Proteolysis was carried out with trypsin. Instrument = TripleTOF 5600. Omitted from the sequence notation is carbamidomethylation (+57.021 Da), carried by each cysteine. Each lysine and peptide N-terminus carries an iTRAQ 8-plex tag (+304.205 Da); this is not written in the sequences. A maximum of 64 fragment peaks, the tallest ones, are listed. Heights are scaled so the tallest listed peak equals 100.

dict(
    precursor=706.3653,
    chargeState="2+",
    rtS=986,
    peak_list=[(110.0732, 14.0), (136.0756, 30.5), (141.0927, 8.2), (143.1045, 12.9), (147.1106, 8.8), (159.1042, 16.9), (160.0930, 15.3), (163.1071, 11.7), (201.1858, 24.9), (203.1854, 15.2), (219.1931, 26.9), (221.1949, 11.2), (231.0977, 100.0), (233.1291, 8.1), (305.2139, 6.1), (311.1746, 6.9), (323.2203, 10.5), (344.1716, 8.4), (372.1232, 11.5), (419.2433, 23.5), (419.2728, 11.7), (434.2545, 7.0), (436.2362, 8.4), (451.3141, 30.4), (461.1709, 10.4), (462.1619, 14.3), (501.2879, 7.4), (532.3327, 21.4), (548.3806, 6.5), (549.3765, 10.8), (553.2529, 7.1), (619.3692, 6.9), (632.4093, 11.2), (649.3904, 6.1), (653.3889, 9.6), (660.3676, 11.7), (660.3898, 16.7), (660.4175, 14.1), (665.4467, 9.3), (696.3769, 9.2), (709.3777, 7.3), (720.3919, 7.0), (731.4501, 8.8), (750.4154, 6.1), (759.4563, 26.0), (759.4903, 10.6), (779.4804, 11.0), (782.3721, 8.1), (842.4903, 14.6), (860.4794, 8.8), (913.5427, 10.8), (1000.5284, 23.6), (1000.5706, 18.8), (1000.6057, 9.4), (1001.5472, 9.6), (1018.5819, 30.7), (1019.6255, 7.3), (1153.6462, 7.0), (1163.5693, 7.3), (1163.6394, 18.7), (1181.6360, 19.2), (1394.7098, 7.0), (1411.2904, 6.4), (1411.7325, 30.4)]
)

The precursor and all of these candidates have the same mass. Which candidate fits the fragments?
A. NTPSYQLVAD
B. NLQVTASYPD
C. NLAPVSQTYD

B, sequence NLQVTASYPD. Matches (b and y ions) = 0 for A, 6 for B and 1 for C.

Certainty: 0.99
Fragment matches: 136.0756 is immonium Y, 231.0977 is y2, 532.3327 is b2, 660.3898 is b3, 759.4563 is b4, 842.4903 is b5-H2O, 913.5427 is b6-H2O, 1000.5706 is b7-H2O, 1001.5472 is b7-NH3, 1018.5819 is b7, 1153.6462 is a8, 1163.6394 is b8-H2O, 1181.6360 is b8